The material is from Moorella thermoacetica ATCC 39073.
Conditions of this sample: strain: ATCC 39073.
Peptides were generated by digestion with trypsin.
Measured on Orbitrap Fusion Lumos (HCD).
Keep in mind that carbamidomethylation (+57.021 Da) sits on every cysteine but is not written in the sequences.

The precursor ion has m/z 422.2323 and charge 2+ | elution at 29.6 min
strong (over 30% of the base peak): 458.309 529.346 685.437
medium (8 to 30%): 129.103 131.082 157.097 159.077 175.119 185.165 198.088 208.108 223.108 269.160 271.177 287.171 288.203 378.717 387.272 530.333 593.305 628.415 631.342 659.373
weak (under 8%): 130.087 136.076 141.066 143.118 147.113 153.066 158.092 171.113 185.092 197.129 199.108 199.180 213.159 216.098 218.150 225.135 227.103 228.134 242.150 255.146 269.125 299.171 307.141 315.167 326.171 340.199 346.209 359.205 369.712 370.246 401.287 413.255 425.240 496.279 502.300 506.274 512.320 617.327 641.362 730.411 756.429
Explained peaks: a2 = 157.10; y1-NH3 = 158.09; y1 = 175.12; b2 = 185.09; y2-NH3 = 271.18; y2 = 288.20; y6-H2O(2+) = 369.71; y6(2+) = 378.72; y3 = 401.29; y4-H2O = 512.32; y4 = 530.33; y5-H2O = 641.36; y5 = 659.37; y6 = 756.43
Candidates:
1) SPEELIR [very strong]
Formula: C36H62N10O13; Bond coverage: 6 of 6; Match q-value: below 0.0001; Protein's organism: Moorella thermoacetica; Residues whose order the peaks leave open: none
Another precursor seems to contribute: GTGVAAVLR, 2+, precursor 422.25. Ions: b2 = 159.08; b3 = 216.10; b4 = 315.17; y3 = 387.27; y4 = 458.31; y5 = 529.35; y6 = 628.42; y7 = 685.44